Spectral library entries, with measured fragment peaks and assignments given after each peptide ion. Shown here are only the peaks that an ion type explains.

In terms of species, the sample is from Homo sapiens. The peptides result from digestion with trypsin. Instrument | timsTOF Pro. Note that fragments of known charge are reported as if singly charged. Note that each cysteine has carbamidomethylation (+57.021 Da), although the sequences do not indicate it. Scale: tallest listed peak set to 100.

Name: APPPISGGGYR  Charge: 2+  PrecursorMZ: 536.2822
(378.1804 : 4) y3-NH3|(435.1946 : 2) y4-NH3|(509.2464 : 5) y5|(596.2825 : 7) y6|(709.3550 : 3) y7|
(806.4169 : 40) y8|(903.4727 : 100) y9|(1000.5199 : 25) y10
Conf.: confident, 99%

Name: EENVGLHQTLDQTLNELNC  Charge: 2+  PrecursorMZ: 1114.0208
(293.0888 : 12) y2|(355.1253 : 2) b3-H2O|(406.1767 : 6) y3|(471.2222 : 2) int NELN|(472.2037 : 3) b4|
(535.2155 : 4) y4|(649.2615 : 13) y5|(724.3448 : 3) b13-H2O^2|(762.3499 : 6) y6|(863.3887 : 4) y7|
(911.4324 : 7) b16^2|(1103.5435 : 2) b10-H2O|(1121.5605 : 7) b10|(1364.6694 : 2) b12|(1465.6910 : 3) b13|
(1466.7057 : 4) b13 13C|(1560.7686 : 2) b14-H2O|(1803.8424 : 10) b16-H2O|(1854.9189 : 4) y16|(1917.9193 : 3) b17-NH3|
(1934.9519 : 9) b17|(2021.0012 : 2) a18|(2031.9822 : 6) b18-NH3|(2048.9841 : 5) b18|(2227.0354 : 100) precursor
Conf.: confident, 99%